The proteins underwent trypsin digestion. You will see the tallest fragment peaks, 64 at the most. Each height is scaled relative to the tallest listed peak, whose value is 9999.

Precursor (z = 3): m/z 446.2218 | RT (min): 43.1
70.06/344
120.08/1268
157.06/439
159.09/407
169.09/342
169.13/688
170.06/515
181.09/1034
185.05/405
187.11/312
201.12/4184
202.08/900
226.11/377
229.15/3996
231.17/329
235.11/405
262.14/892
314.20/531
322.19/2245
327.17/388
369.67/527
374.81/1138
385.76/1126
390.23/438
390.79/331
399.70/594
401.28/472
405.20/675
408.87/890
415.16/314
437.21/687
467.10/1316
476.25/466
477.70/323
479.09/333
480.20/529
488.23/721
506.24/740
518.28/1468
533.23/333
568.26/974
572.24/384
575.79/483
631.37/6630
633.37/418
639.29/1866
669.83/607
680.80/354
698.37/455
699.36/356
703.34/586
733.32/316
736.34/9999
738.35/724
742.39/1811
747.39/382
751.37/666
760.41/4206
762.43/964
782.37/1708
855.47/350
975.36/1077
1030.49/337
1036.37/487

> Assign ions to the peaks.
736.34: b6+; 639.29: b5+; 262.14: y2+; 488.23: y4+; 575.79: y10++; 698.37: y6+

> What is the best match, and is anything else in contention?
WVDTHPIPEDK
Probability correct: 90%

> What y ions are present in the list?
y2, y4, y6 and y10.